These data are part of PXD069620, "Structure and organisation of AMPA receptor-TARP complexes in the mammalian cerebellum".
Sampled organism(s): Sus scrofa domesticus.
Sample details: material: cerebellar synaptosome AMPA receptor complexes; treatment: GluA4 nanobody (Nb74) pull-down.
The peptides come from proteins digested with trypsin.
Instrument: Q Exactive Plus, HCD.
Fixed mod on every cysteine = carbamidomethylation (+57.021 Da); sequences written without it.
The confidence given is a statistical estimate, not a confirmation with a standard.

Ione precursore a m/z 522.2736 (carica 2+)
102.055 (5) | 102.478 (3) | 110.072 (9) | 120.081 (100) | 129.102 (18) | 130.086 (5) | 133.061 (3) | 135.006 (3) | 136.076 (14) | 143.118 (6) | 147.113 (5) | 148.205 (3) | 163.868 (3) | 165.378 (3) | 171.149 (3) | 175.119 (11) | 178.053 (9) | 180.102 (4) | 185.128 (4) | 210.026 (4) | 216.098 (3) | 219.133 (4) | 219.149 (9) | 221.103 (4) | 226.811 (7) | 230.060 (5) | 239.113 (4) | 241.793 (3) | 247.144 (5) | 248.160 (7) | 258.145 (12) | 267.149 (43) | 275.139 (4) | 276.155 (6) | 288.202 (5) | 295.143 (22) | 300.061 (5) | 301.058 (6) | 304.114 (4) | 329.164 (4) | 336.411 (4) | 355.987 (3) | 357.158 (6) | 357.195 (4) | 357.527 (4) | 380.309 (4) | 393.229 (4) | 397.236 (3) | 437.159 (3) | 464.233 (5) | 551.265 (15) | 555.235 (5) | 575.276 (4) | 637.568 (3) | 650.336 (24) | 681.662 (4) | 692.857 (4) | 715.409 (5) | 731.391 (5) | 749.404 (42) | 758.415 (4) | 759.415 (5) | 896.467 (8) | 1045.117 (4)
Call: FFVVSSETK (prob. 0.99)
Mods: none | Chemical formula: C49H74N10O15 | Mass error: -0.8 ppm | Explained intensity: 58% | Bonds covered: 7 of 8 | Protein: Basigin (BSG, A0A0B8RT65) | Position in protein: 158-166 | Species: Sus scrofa
Assignments: immonium E 102.055, immonium F 120.081, y1-18 129.102, y1-17 130.086, y1 147.113, internal FV-28 219.149, internal FV 247.144, y2 248.160, a2 267.149, b2 295.143, internal SSE 304.114, y4 464.233, y5 551.265, y6 650.336, y7-18 731.391, y7 749.404, y8 896.467